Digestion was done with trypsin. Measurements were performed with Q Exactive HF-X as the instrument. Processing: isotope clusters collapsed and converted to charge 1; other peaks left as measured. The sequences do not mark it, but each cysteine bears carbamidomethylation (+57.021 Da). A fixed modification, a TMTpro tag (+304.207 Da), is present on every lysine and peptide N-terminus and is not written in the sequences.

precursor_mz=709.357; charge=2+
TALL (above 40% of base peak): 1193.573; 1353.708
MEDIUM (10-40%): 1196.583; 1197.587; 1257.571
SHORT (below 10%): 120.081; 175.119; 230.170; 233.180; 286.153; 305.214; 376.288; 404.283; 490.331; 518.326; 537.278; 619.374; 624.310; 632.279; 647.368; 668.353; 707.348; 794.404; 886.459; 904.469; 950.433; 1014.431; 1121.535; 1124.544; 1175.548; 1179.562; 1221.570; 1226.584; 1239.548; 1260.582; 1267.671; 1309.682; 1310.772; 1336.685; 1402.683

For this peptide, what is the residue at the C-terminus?
R, that is, arginine.

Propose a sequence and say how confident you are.
VNEM[Oxidation]SSFQR
Probability correct: 0.99

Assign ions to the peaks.
175.119,y1
537.278,y4
624.310,y5
1014.431,y8
404.283,b1
518.326,b2
647.368,b3
794.404,b4
286.153,y2-17
707.348,y6-64
950.433,y8-64
904.469,b6-64
376.288,a1
490.331,a2
619.374,a3
120.081,immonium F
305.214,intact tag

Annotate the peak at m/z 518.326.
The identity of the m/z 518.326 peak is b2: the first 2 residues (VN), charge 1+.

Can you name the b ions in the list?
b1, b2, b3 and b4.

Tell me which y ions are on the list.
y1, y4, y5 and y8.

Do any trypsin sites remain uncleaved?
Missed cleavages: none.